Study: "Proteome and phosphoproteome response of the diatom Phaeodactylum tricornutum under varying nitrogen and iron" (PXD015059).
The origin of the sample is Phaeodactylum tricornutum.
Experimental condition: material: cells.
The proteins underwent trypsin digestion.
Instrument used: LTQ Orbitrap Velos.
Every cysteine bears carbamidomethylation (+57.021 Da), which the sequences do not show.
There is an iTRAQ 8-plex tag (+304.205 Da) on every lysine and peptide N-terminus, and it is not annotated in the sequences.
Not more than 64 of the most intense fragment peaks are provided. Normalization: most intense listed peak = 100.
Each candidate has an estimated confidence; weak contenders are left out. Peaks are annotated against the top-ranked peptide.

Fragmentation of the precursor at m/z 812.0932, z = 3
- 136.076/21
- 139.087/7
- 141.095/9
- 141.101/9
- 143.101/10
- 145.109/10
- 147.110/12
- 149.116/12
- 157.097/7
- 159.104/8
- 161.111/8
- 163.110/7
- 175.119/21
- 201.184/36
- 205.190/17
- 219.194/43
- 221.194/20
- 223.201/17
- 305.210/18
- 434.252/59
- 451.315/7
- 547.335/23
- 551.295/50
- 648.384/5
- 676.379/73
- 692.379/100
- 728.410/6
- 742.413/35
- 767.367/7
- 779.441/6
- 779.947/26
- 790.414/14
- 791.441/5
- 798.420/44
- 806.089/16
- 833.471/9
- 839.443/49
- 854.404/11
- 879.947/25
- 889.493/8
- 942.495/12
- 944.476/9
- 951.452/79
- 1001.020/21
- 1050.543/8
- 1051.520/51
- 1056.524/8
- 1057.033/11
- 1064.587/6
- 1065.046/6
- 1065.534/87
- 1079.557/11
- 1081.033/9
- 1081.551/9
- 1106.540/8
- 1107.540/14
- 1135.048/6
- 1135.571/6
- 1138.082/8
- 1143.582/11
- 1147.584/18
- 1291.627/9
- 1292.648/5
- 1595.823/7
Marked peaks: 175.119 -> y1; 551.295 -> y4; 767.367 -> y6; 854.404 -> y7; 951.452 -> y8; 692.379 -> y9 2+; 1595.823 -> y11; 798.420 -> y11 2+; 879.947 -> y12 2+; 944.476 -> y13 2+; 1001.020 -> y14 2+; 434.252 -> b1; 547.335 -> b2; 676.379 -> b3; 839.443 -> b4; 1051.520 -> b6; 742.413 -> b7 2+; 942.495 -> b11 2+; 1081.033 -> b13 2+; 648.384 -> a3; 806.089 -> precursor-H2O 3+; 136.076 -> imm(Y); 305.210 -> tag ion
Best candidate: ELEYPDKPSTDYNVR (0.99)
Molecular formula: C94[13C]14H168N26[15N]2O35 | Precursor error: -2.4 ppm | Intensity explained: 58% | Cleavages seen: 11 of 14 | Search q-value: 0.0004 | Protein's organism: Phaeodactylum tricornutum | Order taken from the database: P5-D6, T10-D11, Y12-N13